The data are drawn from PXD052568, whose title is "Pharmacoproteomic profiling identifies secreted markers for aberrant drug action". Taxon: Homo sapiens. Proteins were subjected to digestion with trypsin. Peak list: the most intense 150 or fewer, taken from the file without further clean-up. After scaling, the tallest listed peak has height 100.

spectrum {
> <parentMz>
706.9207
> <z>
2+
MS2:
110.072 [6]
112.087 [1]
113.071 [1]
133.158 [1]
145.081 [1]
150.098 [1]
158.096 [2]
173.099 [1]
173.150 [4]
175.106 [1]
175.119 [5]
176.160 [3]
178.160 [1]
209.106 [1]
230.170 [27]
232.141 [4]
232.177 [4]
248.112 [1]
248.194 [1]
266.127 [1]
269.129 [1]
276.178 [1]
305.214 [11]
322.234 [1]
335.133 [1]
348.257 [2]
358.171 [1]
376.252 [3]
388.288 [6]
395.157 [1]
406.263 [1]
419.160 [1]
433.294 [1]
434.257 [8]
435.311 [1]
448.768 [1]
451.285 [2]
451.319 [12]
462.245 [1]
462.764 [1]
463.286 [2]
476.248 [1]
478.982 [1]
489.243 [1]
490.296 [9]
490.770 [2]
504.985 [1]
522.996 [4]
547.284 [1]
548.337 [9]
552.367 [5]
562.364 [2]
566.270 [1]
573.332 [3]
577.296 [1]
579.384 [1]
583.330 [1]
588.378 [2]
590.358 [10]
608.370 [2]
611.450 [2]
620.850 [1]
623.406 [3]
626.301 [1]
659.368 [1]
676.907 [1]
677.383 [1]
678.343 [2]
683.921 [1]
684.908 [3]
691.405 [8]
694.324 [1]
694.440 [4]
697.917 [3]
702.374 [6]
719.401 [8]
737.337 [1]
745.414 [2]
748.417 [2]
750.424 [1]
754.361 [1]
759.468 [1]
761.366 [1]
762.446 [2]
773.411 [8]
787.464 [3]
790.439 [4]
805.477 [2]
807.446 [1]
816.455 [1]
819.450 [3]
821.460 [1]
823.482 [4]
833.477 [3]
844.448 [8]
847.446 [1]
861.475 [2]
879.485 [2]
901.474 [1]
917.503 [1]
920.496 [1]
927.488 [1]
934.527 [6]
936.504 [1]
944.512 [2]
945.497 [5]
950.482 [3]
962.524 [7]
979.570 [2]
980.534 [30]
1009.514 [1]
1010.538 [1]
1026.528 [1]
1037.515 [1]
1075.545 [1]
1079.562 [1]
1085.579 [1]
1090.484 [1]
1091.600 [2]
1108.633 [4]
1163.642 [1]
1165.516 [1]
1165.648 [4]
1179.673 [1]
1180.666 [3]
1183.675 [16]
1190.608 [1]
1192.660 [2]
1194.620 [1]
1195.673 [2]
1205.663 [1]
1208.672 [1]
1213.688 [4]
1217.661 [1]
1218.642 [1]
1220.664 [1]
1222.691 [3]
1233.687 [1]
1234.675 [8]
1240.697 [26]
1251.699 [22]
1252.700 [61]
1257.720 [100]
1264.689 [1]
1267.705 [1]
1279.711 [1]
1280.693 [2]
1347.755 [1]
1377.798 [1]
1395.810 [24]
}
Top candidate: (tmtpro)-EREAATK(tmtpro)
Estimated confidence: very strong, 99%
Mods: a TMTpro tag on the N-terminus and a TMTpro tag on K7
Precursor mass error: -0.8 ppm
Explained intensity: 23%
Backbone bonds with an ion: 6 of 6
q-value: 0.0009
Protein match: MICOS complex subunit MIC25 (CHCHD6, Q9BRQ6)
Species: Homo sapiens
Precursor neutral mass: 1411.827 Da
Order not fixed by the main ion series: none
Assigned peaks: 112.087: immonium R-NH3, 133.158: tag reporter, 305.214: intact tag, 406.263: a1+, 434.257: b1+, 451.319: y1+, 490.296: y6++, 552.367: y2+, 562.364: a2+, 573.332: b2-NH3+, 590.358: b2+, 623.406: y3+, 691.405: a3+, 694.440: y4+, 697.917: precursor-H2O++, 702.374: b3-NH3+, 719.401: b3+, 762.446: a4+, 773.411: b4-NH3+, 790.439: b4+, 805.477: y5-H2O+, 823.482: y5+, 833.477: a5+, 844.448: b5-NH3+, 861.475: b5+, 934.527: a6+, 944.512: b6-H2O+, 945.497: b6-NH3+, 962.524: b6+